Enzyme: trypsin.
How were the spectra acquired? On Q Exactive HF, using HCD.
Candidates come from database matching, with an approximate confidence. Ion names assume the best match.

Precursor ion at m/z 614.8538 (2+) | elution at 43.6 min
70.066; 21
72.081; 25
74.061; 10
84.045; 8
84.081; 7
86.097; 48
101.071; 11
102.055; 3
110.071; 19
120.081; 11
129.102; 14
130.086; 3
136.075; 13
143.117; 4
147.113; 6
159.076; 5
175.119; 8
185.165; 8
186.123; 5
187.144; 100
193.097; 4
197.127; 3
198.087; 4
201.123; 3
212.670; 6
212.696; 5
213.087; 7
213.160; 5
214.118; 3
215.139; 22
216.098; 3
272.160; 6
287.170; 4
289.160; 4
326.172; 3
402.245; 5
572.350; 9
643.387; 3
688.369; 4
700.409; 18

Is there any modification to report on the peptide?
None to report.

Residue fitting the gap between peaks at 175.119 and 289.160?
gap=114.041; residue=asparagine (N); residue mass=114.043

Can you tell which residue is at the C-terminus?
R, that is, arginine.

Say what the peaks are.
175.12: y1 +R
289.16: y2 +N
402.25: y3 +I
572.35: y5 +GI
643.39: y6 +A
700.41: y7 +G
215.14: b2 +TI
272.16: b3 +G
197.13: b2-H2O
74.06: a1
187.14: a2
159.08: int GT
198.09: int GTG-H2O
214.12: int GVG
216.10: int GTG
72.08: imm V
86.10: imm L/I

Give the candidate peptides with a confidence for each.
  TIGTGVGAGIINR, probability 0.99

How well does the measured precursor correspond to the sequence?
The error is -0.4 ppm relative to the theoretical m/z of 614.8540.